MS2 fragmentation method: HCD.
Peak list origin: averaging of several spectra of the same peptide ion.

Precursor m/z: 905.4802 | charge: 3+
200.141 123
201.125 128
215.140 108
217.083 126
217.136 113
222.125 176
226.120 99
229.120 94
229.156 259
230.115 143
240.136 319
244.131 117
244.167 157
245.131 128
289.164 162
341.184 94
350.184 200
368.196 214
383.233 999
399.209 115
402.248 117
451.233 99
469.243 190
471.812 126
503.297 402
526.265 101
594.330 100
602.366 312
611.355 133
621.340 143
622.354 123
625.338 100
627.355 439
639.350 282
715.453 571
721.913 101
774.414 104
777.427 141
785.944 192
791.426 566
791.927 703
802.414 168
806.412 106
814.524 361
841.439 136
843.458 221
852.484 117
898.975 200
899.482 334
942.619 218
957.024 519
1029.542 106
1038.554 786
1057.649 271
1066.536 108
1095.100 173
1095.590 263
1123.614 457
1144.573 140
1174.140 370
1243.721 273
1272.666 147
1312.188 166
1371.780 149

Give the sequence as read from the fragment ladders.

The 3+ precursor at m/z 905.4802 corresponds to a neutral mass of 2713.419 Da.

Starting from water plus a proton (19.018), the y series reads from the C-terminus:
y(n) 289.164: +270.146 = a mass that would fit N + R
y(n) 402.248: +113.084 = L/I
y(n) 503.297: +101.049 = T
y(n) 602.366: +99.069 = V
y(n) 715.453: +113.087 = L/I
y(n) 814.524: +99.071 = V
y(n) 942.619: +128.095 = K
y(n) 1057.649: +115.030 = D
y(n) 1243.721: +186.072 = W
y(n) 1371.780: +128.059 = Q
Step from the final y ion to the whole peptide (MH+): 1342.65 = a gap that this step does not resolve

We read the b series from the N-terminus, starting from a proton (1.007):
b(n) 240.136: +239.129 = a gap that this step does not resolve
b(n) 368.196: +128.060 = Q
b(n) 469.243: +101.047 = T
b(n) 526.265: +57.022 = G
b(n) 639.350: +113.085 = L/I
b(n) 802.414: +163.064 = Y
b(n) 1029.542: +227.128 = a mass that would fit A + R, or L/I + N, or Q + V
b(n) 1144.573: +115.031 = D

b 1144.573 plus y 1371.780 differs from the neutral mass plus two protons by 199.08 = a mass that would fit A + Q

These singly charged ions give only part of the sequence: <gap 239.129>QTGLY<gap 227.128>D<gap 199.08>QWDKVLVTL<gap 270.146>. I and L are not distinguished.

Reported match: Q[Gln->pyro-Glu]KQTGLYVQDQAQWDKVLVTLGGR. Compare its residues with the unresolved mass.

239.129 Da is Q[Gln->pyro-Glu]K, whose residues add up to 239.127.
227.128 Da is VQ, whose residues add up to 227.127.
199.08 Da is QA, whose residues add up to 199.096.
270.146 Da is GGR, whose residues add up to 270.144.
The peptide's calculated mass is 2713.419 Da.

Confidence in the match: confident
Annotation: y3 +GGR = 289.164; y4 +L = 402.248; y5 +T = 503.297; y6 +V = 602.366; y7 +L = 715.453; y8 +V = 814.524; y9 +K = 942.619; y9^2 = 471.812; y10 +D = 1057.649; y11 +W = 1243.721; y12 +Q = 1371.780; y13^2 +A = 721.913; y14^2 +Q = 785.944; y15^2 +D = 843.458; y17^2 +VQ = 957.024; y18^2 +Y = 1038.554; y19^2 +L = 1095.100; y20^2 +G = 1123.614; y21^2 +T = 1174.140; b2 +Q[Gln->pyro-Glu]K = 240.136; b3 +Q = 368.196; b4 +T = 469.243; b5 +G = 526.265; b6 +L = 639.350; b7 +Y = 802.414; b9 +VQ = 1029.542; b10 +D = 1144.573; y14-NH3^2 = 777.427; y16-NH3^2 = 898.975; b2-H2O = 222.125; b3-H2O = 350.184; b4-H2O^2 = 226.120; b6-H2O = 621.340; a6 = 611.355; a7 = 774.414; precursor-H2O^3 = 899.482; internal VT = 201.125; internal TL = 215.140; internal QT = 230.115; internal DK = 244.131; y19^2 13C = 1095.590